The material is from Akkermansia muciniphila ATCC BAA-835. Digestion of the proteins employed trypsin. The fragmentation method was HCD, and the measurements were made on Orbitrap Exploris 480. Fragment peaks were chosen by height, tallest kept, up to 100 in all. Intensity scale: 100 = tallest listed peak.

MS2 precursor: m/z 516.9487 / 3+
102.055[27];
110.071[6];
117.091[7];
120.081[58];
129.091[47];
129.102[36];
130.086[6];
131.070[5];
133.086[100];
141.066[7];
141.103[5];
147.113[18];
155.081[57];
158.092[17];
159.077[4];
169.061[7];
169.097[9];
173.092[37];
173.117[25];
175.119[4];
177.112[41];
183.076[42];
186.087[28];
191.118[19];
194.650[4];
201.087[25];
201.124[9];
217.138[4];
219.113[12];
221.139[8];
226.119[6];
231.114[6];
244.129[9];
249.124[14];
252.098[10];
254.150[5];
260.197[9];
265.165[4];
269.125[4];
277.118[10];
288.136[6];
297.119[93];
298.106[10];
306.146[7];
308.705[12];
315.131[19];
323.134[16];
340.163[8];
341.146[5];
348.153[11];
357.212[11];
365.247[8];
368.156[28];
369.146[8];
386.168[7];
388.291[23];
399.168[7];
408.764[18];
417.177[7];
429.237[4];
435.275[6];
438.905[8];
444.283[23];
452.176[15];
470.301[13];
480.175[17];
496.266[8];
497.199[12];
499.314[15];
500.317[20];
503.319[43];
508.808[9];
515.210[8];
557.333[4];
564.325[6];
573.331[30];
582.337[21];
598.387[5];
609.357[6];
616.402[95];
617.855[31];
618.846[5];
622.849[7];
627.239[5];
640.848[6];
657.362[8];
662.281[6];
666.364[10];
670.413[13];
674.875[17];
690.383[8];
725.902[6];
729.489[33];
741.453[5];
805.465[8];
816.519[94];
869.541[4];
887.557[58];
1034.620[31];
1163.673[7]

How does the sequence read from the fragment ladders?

The precursor's neutral mass is 1547.824 Da, given m/z 516.9487 and charge 3+.

Here is the y series, read from the C-terminus and starting from water plus a proton (19.018):
y1 147.113: +128.095 = K
y2 260.197: +113.084 = L/I
y3 388.291: +128.094 = K
y4 503.319: +115.028 = D
y5 616.402: +113.083 = L/I
y6 729.489: +113.087 = L/I
y7 816.519: +87.030 = S
y8 887.557: +71.038 = A
y9 1034.620: +147.063 = F
y10 1163.673: +129.053 = E
MH+ minus the last y ion: 385.16 = residues left unassigned

b ladder, read from the N-terminal end, beginning with a proton (1.007):
b2 201.087: +200.080 = maybe A + E, or C + P; order not shown
b3 315.131: +114.044 = N
b4 386.168: +71.037 = A
b5 515.210: +129.042 = E
b6 662.281: +147.071 = F

What the steps support is (200.080 Da)NAEFASLLDKLK; they leave the rest open. Each L may be isoleucine.

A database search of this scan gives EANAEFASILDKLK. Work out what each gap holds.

200.080 = EA (calculated 200.080)
Total: 1547.820 Da calculated, 1547.824 Da from the precursor.

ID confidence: 99%
Explained peaks: y(5) = 616.402; y(7) = 816.519; b(3)-H2O = 297.119; y(8) = 887.557; immonium F = 120.081; y(4) = 503.319; b(2)-H2O = 183.076; a(2) = 173.092; y(1)-H2O = 129.102; y(6) = 729.489; y(11)^2+ = 617.855; y(9) = 1034.620; y(10)-H2O^2+ = 573.331; int. AN = 186.087; b(4)-H2O = 368.156; a(1) = 102.055; b(2) = 201.087; y(3) = 388.291; y(8)^2+ = 444.283; y(10)^2+ = 582.337; int. FA-CO = 191.118; b(3) = 315.131; y(7)^2+ = 408.764; y(1) = 147.113; y(12)^2+ = 674.875; int. AN-CO = 158.092; int. EF-CO = 249.124; int. ILDK = 470.301; int. FA = 219.113; b(5)-H2O = 497.199; y(5)^2+ = 308.705; int. LDK = 357.212; int. AEF = 348.153; b(3)-NH3 = 298.106; int. EF = 277.118; y(12)-NH3^2+ = 666.364; y(9)-H2O^2+ = 508.808; y(2) = 260.197; int. DK = 244.129; int. SI = 201.124; y(6)^2+ = 365.247; b(5) = 515.210; int. AS-H2O = 141.066; b(4) = 386.168; int. FAS = 306.146; y(10) = 1163.673; y(1)-NH3 = 130.086; int. FAS-H2O = 288.136; b(6) = 662.281; y(8)-H2O^2+ = 435.275; y(5)-H2O = 598.387; int. SILD = 429.237; y(8)-H2O = 869.541; int. AS = 159.077; y(3)^2+ = 194.650